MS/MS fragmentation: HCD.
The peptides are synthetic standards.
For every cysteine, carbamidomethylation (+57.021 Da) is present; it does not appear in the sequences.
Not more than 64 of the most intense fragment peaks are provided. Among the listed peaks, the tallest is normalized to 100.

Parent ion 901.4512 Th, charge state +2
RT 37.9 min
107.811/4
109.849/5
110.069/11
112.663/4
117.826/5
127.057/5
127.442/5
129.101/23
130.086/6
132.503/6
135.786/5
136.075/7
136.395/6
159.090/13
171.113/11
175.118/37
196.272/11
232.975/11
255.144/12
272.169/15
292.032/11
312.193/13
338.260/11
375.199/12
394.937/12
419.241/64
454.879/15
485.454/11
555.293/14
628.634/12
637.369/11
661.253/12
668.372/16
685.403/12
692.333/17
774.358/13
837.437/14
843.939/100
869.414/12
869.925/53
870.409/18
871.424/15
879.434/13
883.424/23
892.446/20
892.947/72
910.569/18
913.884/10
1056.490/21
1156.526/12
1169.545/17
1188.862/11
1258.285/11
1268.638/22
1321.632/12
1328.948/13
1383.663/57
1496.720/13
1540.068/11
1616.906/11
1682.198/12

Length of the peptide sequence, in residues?
15 residues long.

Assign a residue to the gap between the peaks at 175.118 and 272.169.
Peak-to-peak difference 97.051; matches proline (P), residue mass 97.053.

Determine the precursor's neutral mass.
Mass (neutral) 1800.888 Da, computed as (m/z − 1.00728) × 2.

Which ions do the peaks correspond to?
175.118 -> y1 +R; 272.169 -> y2 +P; 419.241 -> y3 +F; 870.409 -> y7; 1056.490 -> y9 +GE; 843.939 -> y14++; 1268.638 -> b11; 1383.663 -> b12 +D; 692.333 -> b12++; 255.144 -> y2-NH3; 892.446 -> p-H2O++; 892.947 -> p-NH3++; 171.113 -> int IG; 110.069 -> immonium H

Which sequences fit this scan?
DFLTRIGEAHQDFPR
Confidence: 0.99

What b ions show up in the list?
b11 and b12.

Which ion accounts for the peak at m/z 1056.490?
The peak at m/z 1056.490 is the ion y9, which here means the last 9 residues (GEAHQDFPR), charge 1+.

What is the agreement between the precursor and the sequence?
The calculated m/z is 901.4526, so the error is -1.6 ppm.

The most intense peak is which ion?
mz=843.939; ion=y14++; description=the last 14 residues (FLTRIGEAHQDFPR), charge 2+